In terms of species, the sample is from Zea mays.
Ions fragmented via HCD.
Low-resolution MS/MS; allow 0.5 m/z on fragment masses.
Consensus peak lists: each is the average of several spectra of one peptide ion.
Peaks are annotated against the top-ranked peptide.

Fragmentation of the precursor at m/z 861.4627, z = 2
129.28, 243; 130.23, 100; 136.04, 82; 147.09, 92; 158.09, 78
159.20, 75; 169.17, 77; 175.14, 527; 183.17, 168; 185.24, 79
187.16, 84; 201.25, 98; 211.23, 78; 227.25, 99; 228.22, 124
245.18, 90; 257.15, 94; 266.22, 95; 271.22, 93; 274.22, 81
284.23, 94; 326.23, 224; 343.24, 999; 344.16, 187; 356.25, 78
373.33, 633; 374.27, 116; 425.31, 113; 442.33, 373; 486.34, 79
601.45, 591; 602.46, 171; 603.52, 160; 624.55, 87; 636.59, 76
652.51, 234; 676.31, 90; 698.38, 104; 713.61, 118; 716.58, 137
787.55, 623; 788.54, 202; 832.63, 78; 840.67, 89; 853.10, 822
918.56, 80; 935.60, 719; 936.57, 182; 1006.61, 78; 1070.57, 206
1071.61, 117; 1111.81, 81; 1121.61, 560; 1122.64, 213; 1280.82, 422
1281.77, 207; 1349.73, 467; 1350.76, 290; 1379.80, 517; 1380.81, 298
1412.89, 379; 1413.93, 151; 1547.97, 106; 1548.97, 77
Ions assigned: {"y1 +R": 175.14, "y2 +V": 274.22, "y3 +V": 373.33, "y5 +LD": 601.45, "y6 +D": 716.58, "y7 +A": 787.55, "y10 +PAD": 1070.57, "y12 +PL": 1280.82, "y13 +V": 1379.80, "b2 +RA": 228.22, "b3 +D": 343.24, "b4 +V": 442.33, "b6 +PL": 652.51, "b9 +PAD": 935.60, "b10 +A": 1006.61, "b11 +D": 1121.61, "b13 +LD": 1349.73, "b15 +VV": 1547.97, "y1-NH3": 158.09, "y2-NH3": 257.15, "y3-NH3": 356.25, "y6-H2O": 698.38, "b2-NH3": 211.23, "b3-NH3": 326.23, "b4-NH3": 425.31, "b9-NH3": 918.56, "a1": 129.28, "a6": 624.55, "y3 13C": 374.27, "y5 13C": 602.46, "y7 13C": 788.54, "b9 13C": 936.57, "y10 13C": 1071.61, "b11 13C": 1122.64, "y12 13C": 1281.77, "b13 13C": 1350.76, "y13 13C": 1380.81, "b15 13C": 1548.97}
Best candidate: RADVPLPADADLDVVR, probability 99%
Monoisotopic mass: 1720.9108 Da
Share of listed intensity explained: 74%
Bond coverage: 10 of 15
Order not fixed by the main ion series: R1-A2, P5-L6, P7-D9, L12-D13